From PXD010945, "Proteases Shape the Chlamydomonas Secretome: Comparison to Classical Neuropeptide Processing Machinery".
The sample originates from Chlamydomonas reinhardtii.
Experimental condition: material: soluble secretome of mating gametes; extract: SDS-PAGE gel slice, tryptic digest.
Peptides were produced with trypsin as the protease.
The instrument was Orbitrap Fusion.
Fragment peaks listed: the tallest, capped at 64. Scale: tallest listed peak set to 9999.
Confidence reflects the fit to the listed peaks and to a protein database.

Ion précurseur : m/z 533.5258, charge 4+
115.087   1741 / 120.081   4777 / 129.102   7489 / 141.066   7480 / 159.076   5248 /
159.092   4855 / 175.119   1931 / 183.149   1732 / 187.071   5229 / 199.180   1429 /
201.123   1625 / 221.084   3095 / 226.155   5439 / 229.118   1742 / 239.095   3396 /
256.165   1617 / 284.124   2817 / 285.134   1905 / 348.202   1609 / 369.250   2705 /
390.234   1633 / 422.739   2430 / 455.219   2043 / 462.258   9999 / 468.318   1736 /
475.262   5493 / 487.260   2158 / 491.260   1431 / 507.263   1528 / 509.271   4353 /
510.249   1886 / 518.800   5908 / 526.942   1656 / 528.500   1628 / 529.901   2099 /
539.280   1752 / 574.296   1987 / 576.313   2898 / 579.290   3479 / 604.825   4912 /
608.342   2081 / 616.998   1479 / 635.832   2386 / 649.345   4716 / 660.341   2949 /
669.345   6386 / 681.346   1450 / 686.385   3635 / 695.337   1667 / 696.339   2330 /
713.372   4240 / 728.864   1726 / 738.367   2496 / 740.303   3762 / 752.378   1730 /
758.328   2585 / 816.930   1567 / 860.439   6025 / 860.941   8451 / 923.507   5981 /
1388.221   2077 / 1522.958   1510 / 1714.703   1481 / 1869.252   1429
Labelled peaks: y1-H2O at 129.102 | a2 at 159.076 | immonium W at 159.092 | b2 at 187.071 | b3 at 284.124 | PIH internal at 348.202 | y4 at 390.234 | y8++ at 462.258 | b5-H2O at 491.260 | b5 at 509.271 | y9++ at 518.800 | y5 at 576.313 | y11++ at 604.825 | PKPADV internal at 608.342 | y12-H2O++ at 660.341 | y12++ at 669.345 | b7 at 695.337 | y6-NH3 at 696.339 | y6 at 713.372 | y16++ at 860.439 | y16++ M+1 at 860.941 | y8 at 923.507
Possible sequences:
1. ADPKPADVEGDLPIHWAATK 0.99
Modified residues: none | Elemental formula: C96H147N25O30 | Theoretical neutral mass: 2130.0746 Da | Matched intensity: 49% | Cleavages seen: 12 of 19 | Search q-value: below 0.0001 | Measured neutral mass: 2130.074 Da | Residues the ladder does not order: A1-D2, A6-D7, G10-D11, P13-I14, A17-K20